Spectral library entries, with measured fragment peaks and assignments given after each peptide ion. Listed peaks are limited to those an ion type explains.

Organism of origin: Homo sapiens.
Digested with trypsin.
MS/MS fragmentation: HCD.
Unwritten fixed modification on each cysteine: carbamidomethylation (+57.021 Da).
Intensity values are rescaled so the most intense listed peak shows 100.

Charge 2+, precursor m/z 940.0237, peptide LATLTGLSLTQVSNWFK
Peak: 286.176 / 100 <b3>
Peak: 1209.625 / 99 <y10>
Peak: 268.165 / 81 <b3-18>
Peak: 159.091 / 72 <immonium W>
Peak: 1379.727 / 71 <y12>
Peak: 185.128 / 67 <b2>
Peak: 1009.507 / 66 <y8>
Peak: 681.335 / 65 <y5>
Peak: 228.134 / 58 <internal QV>
Peak: 120.081 / 56 <immonium F>
Peak: 147.112 / 54 <y1>
Peak: 129.102 / 51 <y1-18>
Peak: 1480.777 / 44 <y13>
Peak: 294.180 / 40 <y2>
Peak: 215.139 / 39 <internal TL>
Peak: 1122.587 / 38 <y9>
Peak: 780.403 / 38 <y6>
Peak: 187.143 / 37 <internal TL-28>
Peak: 381.249 / 36 <b4-18>
Peak: 130.086 / 33 <y1-17>
Peak: 539.319 / 33 <b6-18>
Peak: 101.071 / 33 <immonium Q>
Peak: 201.123 / 29 <internal LS>
Peak: 594.300 / 28 <y4>
Peak: 200.139 / 27 <internal QV-28>
Peak: 1322.699 / 26 <y11>
Peak: 652.401 / 23 <b7-18>
Peak: 482.297 / 23 <b5-18>
Peak: 908.461 / 23 <y7>
Peak: 173.092 / 21 <internal AT>
Peak: 183.112 / 20 <internal LS-18>
Peak: 197.128 / 19 <internal TL-18>
Peak: 157.133 / 17 <a2>
Peak: 316.185 / 17 <internal TLT>
Peak: 272.159 / 15 <internal LTG>
Peak: 739.431 / 15 <b8-18>
Posterior probability: 99%

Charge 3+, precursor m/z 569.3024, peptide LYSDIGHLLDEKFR
Peak: 136.075 / 100 <immonium Y>
Peak: 249.159 / 66 <a2>
Peak: 715.373 / 53 <y12^2>
Peak: 807.434 / 32 <y6>
Peak: 920.516 / 27 <y7>
Peak: 557.802 / 21 <y9^2>
Peak: 175.118 / 19 <y1>
Peak: 614.343 / 19 <y10^2>
Peak: 120.081 / 19 <immonium F>
Peak: 110.071 / 18 <immonium H>
Peak: 529.291 / 18 <y8^2>
Peak: 694.350 / 18 <y5>
Peak: 796.904 / 17 <y13^2>
Peak: 579.323 / 16 <y4>
Peak: 1114.597 / 14 <y9>
Peak: 277.154 / 12 <b2>
Peak: 308.171 / 10 <internal IGH>
Peak: 201.123 / 10 <internal DI-28>
Peak: 195.087 / 9 <internal GH>
Peak: 671.859 / 7 <y11^2>
Peak: 450.282 / 7 <y3>
Peak: 787.903 / 6 <y13-18^2>
Peak: 1057.573 / 6 <y8>
Peak: 322.186 / 6 <y2>
Peak: 366.128 / 5 <internal YSD>
Peak: 102.055 / 5 <immonium E>
Peak: 229.118 / 4 <internal DI>
Peak: 706.369 / 4 <y12-18^2>
Peak: 217.134 / 4 <y3-17^2>
Peak: 143.117 / 4 <internal IG-28>
Peak: 171.112 / 4 <internal IG>
Peak: 203.066 / 4 <internal SD>
Posterior probability: 99%

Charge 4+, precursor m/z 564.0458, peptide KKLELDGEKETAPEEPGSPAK
Peak: 556.309 / 100 <y6>
Peak: 129.102 / 64 <b2^2>
Peak: 315.203 / 52 <y3>
Peak: 227.103 / 32 <internal PE>
Peak: 147.113 / 31 <y1>
Peak: 278.658 / 29 <y6^2>
Peak: 459.256 / 23 <y5>
Peak: 199.108 / 20 <internal PE-28>
Peak: 130.086 / 19 <y1-17>
Peak: 671.864 / 17 <b12^2>
Peak: 356.145 / 16 <internal PEE>
Peak: 242.113 / 13 <internal PGS>
Peak: 667.342 / 12 <y7-18>
Peak: 155.081 / 11 <internal PG>
Peak: 402.235 / 11 <y4>
Peak: 410.204 / 11 <internal PGSPA>
Peak: 127.087 / 10 <internal PG-28>
Peak: 218.150 / 9 <y2>
Peak: 727.434 / 9 <b6>
Peak: 685.348 / 9 <y7>
Peak: 169.097 / 9 <internal AP>
Peak: 538.300 / 9 <y6-18>
Peak: 257.197 / 8 <b2>
Peak: 258.145 / 8 <internal EK>
Peak: 913.502 / 8 <b8>
Peak: 849.429 / 8 <b15^2>
Peak: 173.092 / 7 <internal TA>
Peak: 499.324 / 7 <b4>
Peak: 209.092 / 6 <internal PE-18>
Peak: 243.134 / 6 <internal LE>
Peak: 1342.721 / 6 <b12>
Peak: 370.283 / 5 <b3>
Peak: 141.102 / 5 <internal AP-28>
Peak: 185.092 / 5 <internal SP>
Peak: 384.225 / 5 <y4-18>
Peak: 662.859 / 5 <b12-18^2>
Peak: 240.135 / 5 <internal EK-18>
Peak: 612.407 / 5 <b5>
Peak: 297.192 / 5 <y3-18>
Posterior probability: 99%

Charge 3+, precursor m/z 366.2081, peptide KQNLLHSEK
Peak: 129.102 / 100 <y1-18>
Peak: 500.246 / 84 <y4>
Peak: 363.187 / 74 <y3>
Peak: 110.071 / 63 <immonium H>
Peak: 354.177 / 52 <b3-17>
Peak: 147.113 / 49 <y1>
Peak: 225.098 / 48 <internal HS>
Peak: 130.086 / 44 <y1-17>
Peak: 467.262 / 41 <b4-17>
Peak: 250.627 / 32 <y4^2>
Peak: 482.236 / 30 <y4-18>
Peak: 371.203 / 29 <b3>
Peak: 613.330 / 27 <y5>
Peak: 240.134 / 26 <b2-17>
Peak: 338.182 / 19 <internal LHS>
Peak: 476.246 / 19 <y8-17^2>
Peak: 200.139 / 18 <internal NL-28>
Peak: 484.287 / 18 <b4>
Peak: 354.141 / 17 <internal HSE>
Peak: 356.193 / 17 <internal QNL>
Peak: 580.346 / 17 <b5-17>
Peak: 475.755 / 17 <b8^2>
Peak: 251.150 / 15 <internal LH>
Peak: 258.145 / 15 <y2-18>
Peak: 276.156 / 14 <y2>
Peak: 243.109 / 14 <internal QN>
Peak: 597.372 / 12 <b5>
Peak: 726.413 / 11 <y6>
Peak: 456.293 / 11 <a4>
Peak: 359.205 / 10 <b6-17^2>
Peak: 228.134 / 10 <internal NL>
Peak: 189.087 / 8 <internal SE-28>
Peak: 217.082 / 8 <internal SE>
Peak: 257.161 / 7 <b2>
Peak: 336.131 / 7 <internal HSE-18>
Peak: 569.377 / 7 <a5>
Posterior probability: 99%

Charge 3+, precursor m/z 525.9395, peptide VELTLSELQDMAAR
Peak: 563.260 / 100 <y5>
Peak: 448.234 / 91 <y4>
Peak: 691.318 / 51 <y6>
Peak: 317.192 / 43 <y3>
Peak: 201.123 / 23 <a2>
Peak: 674.291 / 21 <y6-17>
Peak: 175.119 / 20 <y1>
Peak: 337.157 / 16 <y6-18^2>
Peak: 229.117 / 14 <b2>
Peak: 197.129 / 12 <internal LT-18>
Peak: 246.156 / 11 <y2>
Peak: 158.092 / 11 <y1-17>
Peak: 215.139 / 10 <internal LT>
Peak: 187.144 / 9 <internal LT-28>
Peak: 244.093 / 8 <internal QD>
Posterior probability: 99%